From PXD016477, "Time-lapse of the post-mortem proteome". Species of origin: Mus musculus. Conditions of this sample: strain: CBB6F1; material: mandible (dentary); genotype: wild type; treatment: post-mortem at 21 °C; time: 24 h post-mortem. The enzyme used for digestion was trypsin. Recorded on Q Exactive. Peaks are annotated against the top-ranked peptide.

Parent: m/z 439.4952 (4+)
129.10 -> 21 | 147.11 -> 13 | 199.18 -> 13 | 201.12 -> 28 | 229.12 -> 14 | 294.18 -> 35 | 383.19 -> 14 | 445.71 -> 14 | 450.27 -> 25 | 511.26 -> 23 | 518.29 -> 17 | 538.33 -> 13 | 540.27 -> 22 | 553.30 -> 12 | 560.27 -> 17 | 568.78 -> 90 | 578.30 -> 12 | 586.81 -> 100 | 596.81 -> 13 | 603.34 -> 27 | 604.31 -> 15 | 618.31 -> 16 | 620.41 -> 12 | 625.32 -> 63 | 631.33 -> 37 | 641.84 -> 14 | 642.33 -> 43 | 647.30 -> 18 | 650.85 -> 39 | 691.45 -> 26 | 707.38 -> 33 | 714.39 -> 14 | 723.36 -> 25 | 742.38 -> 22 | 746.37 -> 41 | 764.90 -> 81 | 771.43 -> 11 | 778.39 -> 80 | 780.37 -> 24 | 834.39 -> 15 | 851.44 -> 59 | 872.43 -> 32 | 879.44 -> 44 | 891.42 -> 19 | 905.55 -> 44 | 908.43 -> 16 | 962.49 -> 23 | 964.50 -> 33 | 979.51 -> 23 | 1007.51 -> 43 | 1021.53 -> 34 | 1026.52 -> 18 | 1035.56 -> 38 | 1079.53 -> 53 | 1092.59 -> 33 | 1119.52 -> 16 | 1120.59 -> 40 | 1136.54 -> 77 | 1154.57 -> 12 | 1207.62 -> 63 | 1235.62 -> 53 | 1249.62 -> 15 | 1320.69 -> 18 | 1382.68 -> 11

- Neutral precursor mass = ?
  1753.952 Da [(m/z − 1.00728) × 4].

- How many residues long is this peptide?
  Its length is 15 residues.

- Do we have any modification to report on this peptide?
  No, none to report.

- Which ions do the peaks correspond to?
  147.11 [y1], 294.18 [y2], 450.27 [y4], 1035.56 [y9], 518.29 [y9 2+], 586.81 [y10 2+], 650.85 [y11 2+], 707.38 [y12 2+], 764.90 [y13 2+], 129.10 [y1-H2O], 578.30 [y10-NH3 2+], 641.84 [y11-H2O 2+], 642.33 [y11-NH3 2+], 199.18 [a2]

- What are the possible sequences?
  LLDLQHNRLSDGVFK, probability 99%

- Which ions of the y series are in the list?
  y1, y2, y4, y9, y10, y11, y12 and y13.

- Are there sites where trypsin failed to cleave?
  The chain stayed uncut after R8, which makes 1.

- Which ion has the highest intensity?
  It is y10 2+ at m/z 586.81: the last 10 residues (HNRLSDGVFK), charge 2+.